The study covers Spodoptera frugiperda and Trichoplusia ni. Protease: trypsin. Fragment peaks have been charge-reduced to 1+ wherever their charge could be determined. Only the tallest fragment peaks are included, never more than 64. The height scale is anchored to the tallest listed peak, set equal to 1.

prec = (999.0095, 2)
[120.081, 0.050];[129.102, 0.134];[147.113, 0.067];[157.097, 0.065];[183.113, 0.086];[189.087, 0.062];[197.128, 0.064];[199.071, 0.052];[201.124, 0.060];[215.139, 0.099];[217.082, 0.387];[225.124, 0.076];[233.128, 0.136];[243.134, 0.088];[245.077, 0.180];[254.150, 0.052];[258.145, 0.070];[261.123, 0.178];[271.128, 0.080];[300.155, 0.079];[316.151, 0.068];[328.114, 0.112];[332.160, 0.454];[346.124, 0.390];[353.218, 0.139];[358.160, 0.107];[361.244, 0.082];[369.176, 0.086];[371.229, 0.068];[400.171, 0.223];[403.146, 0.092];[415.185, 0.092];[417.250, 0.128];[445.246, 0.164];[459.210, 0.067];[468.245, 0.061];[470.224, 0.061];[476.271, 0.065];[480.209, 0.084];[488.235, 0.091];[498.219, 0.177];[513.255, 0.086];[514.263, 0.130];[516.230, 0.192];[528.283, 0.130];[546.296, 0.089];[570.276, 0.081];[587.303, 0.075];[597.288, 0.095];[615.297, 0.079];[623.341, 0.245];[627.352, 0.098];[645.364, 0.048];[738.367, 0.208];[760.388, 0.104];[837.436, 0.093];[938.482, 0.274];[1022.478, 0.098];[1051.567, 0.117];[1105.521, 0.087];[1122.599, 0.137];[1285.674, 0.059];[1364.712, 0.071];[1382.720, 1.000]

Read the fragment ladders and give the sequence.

The precursor at m/z 999.0095 with charge 2+ has a neutral mass of 1996.004 Da.

y series, C-terminal residue first, counted from water plus a proton (19.018):
y1 147.113: +128.095 = K
y3 361.244: +214.131 = a mass that would fit L/I + T
y4 476.271: +115.027 = D
y5 623.341: +147.070 = F
y6 738.367: +115.026 = D
y7 837.436: +99.069 = V
y8 938.482: +101.046 = T
y9 1051.567: +113.085 = L/I
y10 1122.599: +71.032 = A
y11 1285.674: +163.075 = Y
y12 1382.720: +97.046 = P
Step from the final y ion to the whole peptide (MH+): 614.29 = an unassigned stretch

b series, reading in from the N-terminus, initial value a proton (1.007):
b2 217.082: +216.075 = a mass that would fit D + T, or E + S
b3 346.124: +129.042 = E
b4 459.210: +113.086 = L/I
b5 516.230: +57.020 = G
b6 615.297: +99.067 = V

Putting the steps together: <gap 216.075>ELGVPYALTVDFD<gap 214.131>K. This is not a full sequence. Any L could be I.

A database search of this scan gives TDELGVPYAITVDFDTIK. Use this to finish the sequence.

TD accounts for the 216.075 gap (calc. 216.075).
TI accounts for the 214.131 gap (calc. 214.132).
The whole peptide comes to 1996.004 Da, against 1996.004 measured.

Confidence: 0.99
Labelled peaks: F immonium (120.08); y1-H2O (129.10); y1 (147.11); internal-GV (157.10); internal-TV-H2O (183.11); a2 (189.09); internal-VP (197.13); b2-H2O (199.07); internal-TV (201.12); internal-IT (215.14); b2 (217.08); internal-EL-H2O (225.12); internal-PY-CO (233.13); internal-EL (243.13); internal-DE (245.08); internal-GVP (254.15); internal-PY (261.12); internal-ELG (300.16); internal-TVD (316.15); b3-H2O (328.11); internal-PYA (332.16); b3 (346.12); internal-DEL (358.16); y3 (361.24); internal-DELG (415.19); internal-PYAI (445.25); b4 (459.21); y4 (476.27); a5 (488.24); b5-H2O (498.22); b5 (516.23); internal-PYAIT (546.30); a6 (587.30); b6-H2O (597.29); b6 (615.30); y5 (623.34); internal-PYAITV (645.36); y6 (738.37); y7 (837.44); y8 (938.48); y9 (1051.57); y10 (1122.60); y11 (1285.67); y12-H2O (1364.71); y12 (1382.72)